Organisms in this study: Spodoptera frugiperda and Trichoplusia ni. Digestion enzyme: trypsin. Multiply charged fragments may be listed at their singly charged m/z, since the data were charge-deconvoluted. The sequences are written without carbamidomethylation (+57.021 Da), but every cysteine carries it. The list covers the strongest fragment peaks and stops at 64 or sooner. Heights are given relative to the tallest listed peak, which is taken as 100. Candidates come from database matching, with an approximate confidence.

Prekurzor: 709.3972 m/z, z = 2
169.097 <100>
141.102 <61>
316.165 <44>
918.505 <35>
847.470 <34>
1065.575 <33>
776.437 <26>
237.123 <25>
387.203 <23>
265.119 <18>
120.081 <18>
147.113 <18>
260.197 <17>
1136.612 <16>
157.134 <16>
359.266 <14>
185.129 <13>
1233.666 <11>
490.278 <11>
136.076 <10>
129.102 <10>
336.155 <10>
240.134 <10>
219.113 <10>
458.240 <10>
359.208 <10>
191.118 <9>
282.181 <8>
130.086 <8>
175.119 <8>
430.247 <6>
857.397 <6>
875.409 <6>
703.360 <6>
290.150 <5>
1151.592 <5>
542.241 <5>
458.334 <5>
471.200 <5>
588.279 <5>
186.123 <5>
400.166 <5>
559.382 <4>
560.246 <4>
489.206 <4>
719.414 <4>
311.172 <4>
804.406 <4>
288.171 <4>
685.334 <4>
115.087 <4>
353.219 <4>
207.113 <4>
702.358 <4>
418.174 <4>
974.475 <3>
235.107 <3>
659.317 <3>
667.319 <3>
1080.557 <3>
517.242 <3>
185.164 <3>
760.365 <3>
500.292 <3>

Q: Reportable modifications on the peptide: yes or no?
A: No reportable modification.

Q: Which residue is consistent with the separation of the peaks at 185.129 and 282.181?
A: Here the gap is 97.052, a match for proline (P) with its residue mass of 97.053.

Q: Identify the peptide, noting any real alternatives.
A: IAPAFAAGCTVVLK 0.99

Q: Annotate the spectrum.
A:
y1: 147.113
y2: 260.197
y3: 359.266
y4: 458.334
y5: 559.382
y6: 719.414
y7: 776.437
y8: 847.470
y9: 918.505
y10: 1065.575
y11: 1136.612
y12: 1233.666
b2: 185.129
b3: 282.181
b4: 353.219
b5: 500.292
y1-18: 129.102
y1-17: 130.086
a2: 157.134
internal APA: 240.134
internal AFA: 290.150
internal PAF: 316.165
internal APAF: 387.203
internal GCTV: 418.174
internal PAFAA: 458.240
Imm-F: 120.081

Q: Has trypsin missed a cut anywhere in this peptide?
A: None.

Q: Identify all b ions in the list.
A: b2, b3, b4 and b5.